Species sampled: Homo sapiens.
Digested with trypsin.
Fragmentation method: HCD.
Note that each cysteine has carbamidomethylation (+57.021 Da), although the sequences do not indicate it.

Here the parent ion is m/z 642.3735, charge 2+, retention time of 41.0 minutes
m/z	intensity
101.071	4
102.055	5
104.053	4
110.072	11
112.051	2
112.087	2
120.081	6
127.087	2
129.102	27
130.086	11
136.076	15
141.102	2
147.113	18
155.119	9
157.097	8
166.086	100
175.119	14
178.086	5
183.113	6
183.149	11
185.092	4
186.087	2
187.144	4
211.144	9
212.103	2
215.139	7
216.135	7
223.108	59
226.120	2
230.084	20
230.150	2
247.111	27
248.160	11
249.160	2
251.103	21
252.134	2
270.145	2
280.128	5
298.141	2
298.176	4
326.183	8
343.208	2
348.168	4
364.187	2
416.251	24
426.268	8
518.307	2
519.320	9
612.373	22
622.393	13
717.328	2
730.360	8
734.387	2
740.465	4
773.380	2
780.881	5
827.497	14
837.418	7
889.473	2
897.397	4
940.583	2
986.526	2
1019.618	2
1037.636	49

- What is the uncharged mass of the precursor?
  Mass (neutral) 1282.732 Da, computed as (m/z − 1.00728) × 2.

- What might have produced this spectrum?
  VM[Oxidation]PLSKPVPATK
Assignment confidence: 99%

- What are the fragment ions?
  147.113	y1+ +K
248.160	y2+ +T
416.251	y4+ +PA
612.373	y6+ +PV
740.465	y7+ +K
827.497	y8+ +S
940.583	y9+ +L
1037.636	y10+ +P
519.320	y10++
247.111	b2+ +VM[Oxidation]
129.102	y1-H2O+
130.086	y1-NH3+
230.150	y2-H2O+
298.176	y6-NH3++
1019.618	y10-H2O+
183.113	b2-CH4SO+
252.134	PAT-H2O internal
270.145	PAT internal
426.268	PLSK internal
622.393	PLSKPV internal
104.053	immonium M